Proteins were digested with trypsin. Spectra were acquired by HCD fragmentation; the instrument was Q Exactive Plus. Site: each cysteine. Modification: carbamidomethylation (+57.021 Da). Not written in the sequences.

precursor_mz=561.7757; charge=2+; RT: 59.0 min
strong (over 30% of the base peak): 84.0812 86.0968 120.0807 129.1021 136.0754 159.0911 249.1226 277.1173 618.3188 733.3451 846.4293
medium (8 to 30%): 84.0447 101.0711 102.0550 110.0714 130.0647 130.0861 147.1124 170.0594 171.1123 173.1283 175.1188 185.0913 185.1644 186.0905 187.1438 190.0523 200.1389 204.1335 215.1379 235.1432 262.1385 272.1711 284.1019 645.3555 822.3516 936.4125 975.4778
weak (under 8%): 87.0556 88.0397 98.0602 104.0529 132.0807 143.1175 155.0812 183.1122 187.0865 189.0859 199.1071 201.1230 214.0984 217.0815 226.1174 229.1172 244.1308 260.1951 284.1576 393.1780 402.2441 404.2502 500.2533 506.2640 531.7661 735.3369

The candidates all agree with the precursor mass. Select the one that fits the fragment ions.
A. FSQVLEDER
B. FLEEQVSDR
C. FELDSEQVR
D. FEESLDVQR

The peptide is FELDSEQVR (C).

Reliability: near certain
Matched peaks:
imm(F) 120.0807
imm(L/I) 86.0968
y7 846.4293
a2 249.1226
y6 733.3451
b2 277.1173
y5 618.3188
y1 175.1188
imm(E) 102.0550
imm(E-H2O) 84.0447
imm(Q) 101.0711
y8 975.4778
y3 402.2441
imm(D) 88.0397